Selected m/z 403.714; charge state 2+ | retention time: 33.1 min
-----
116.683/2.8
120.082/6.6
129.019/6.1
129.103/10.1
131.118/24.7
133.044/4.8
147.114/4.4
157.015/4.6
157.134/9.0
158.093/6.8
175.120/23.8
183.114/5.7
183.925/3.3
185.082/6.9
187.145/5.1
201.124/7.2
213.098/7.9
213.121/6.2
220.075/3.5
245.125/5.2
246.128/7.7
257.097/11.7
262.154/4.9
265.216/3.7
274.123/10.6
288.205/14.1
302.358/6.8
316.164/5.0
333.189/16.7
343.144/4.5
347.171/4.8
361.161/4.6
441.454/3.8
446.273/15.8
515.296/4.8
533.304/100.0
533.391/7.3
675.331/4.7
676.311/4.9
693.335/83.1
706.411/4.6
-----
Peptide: IC[+57.0215]SLASR
Chance of being right: 0.99
Also possible: none close
Chemical formula: C32H59N11O11S
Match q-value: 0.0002
Protein: Large ribosomal subunit protein uL14m (MRPL38, P35996)
Protein's organism: Saccharomyces cerevisiae
Fragment annotation: 175.12 -> y1 | 262.15 -> y2 | 333.19 -> y3 | 446.27 -> y4 | 533.30 -> y5 | 693.34 -> y6 | 347.17 -> y6++ | 274.12 -> b2 | 158.09 -> y1-NH3 | 245.13 -> y2-NH3 | 316.16 -> y3-NH3 | 515.30 -> y5-H2O | 675.33 -> y6-H2O | 676.31 -> y6-NH3 | 343.14 -> b3-H2O | 246.13 -> a2 | 183.11 -> int SL-H2O | 201.12 -> int SL | 133.04 -> imm C(cam)

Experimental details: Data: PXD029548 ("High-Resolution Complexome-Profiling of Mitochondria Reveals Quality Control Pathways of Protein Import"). Origin (species): Saccharomyces cerevisiae. Sample conditions: material: isolated mitochondria; extract: digitonin-solubilised protein complexes, blue native gel slice; fraction: gel slice 113. The peptides result from digestion with trypsin. The measurements were made on Orbitrap Exploris 480.